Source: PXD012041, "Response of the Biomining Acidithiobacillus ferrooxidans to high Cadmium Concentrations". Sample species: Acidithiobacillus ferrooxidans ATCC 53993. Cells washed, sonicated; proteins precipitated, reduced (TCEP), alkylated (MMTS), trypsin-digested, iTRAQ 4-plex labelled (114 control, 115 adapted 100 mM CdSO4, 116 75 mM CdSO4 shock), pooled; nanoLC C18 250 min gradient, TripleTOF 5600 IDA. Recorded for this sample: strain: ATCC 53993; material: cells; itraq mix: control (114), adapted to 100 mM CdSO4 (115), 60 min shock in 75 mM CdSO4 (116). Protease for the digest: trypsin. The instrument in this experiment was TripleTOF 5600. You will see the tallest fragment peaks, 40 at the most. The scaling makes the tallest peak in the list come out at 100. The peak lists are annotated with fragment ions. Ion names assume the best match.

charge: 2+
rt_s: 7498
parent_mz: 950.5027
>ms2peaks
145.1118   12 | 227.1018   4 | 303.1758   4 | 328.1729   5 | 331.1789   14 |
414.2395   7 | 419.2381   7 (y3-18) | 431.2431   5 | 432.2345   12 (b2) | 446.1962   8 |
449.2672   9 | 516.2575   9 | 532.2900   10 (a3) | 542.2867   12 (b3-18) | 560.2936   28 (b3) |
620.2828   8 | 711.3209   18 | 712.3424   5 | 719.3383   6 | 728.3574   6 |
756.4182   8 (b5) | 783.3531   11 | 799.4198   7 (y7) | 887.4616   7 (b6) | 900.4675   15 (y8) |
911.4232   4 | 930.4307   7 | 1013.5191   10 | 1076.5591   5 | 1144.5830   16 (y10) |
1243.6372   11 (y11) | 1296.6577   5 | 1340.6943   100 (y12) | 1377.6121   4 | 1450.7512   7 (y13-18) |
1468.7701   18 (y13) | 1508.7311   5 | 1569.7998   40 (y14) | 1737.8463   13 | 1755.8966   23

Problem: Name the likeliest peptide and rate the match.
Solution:
1) (itraq4)-WTQPVMLTAGYAVYR: 99%

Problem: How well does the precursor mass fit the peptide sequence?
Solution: Referenced to the computed m/z of 950.4990, the error is +3.9 ppm.